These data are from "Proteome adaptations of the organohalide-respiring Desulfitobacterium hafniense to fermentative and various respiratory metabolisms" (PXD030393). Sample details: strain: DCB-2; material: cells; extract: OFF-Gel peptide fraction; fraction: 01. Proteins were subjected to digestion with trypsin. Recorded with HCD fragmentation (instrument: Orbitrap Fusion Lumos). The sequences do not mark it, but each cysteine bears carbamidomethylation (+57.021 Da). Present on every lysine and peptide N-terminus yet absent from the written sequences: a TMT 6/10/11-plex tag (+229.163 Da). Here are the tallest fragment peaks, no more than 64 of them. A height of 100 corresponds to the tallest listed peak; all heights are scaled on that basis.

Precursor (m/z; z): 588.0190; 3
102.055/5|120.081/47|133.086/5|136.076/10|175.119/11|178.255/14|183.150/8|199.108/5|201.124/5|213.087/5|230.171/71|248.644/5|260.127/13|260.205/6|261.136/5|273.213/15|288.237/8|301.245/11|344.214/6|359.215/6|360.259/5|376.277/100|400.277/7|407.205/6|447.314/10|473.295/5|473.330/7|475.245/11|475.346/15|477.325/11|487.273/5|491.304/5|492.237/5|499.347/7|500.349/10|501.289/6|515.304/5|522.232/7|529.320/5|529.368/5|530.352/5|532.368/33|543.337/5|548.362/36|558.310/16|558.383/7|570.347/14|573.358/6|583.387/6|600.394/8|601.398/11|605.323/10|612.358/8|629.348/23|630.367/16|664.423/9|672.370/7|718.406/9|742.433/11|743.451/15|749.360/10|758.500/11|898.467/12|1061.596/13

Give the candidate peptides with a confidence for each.
  EALSLIDSGVATK [0.99]

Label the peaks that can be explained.
376.277 = y1 | 230.171 = tag ion | 548.362 = y3 | 630.367 = b4 | 743.451 = b5 | 477.325 = y2 | 612.358 = b4-H2O | 344.214 = y5-NH3^2 | 359.215 = b1 | 543.337 = b3 | 102.055 = imm E | 530.352 = y3-H2O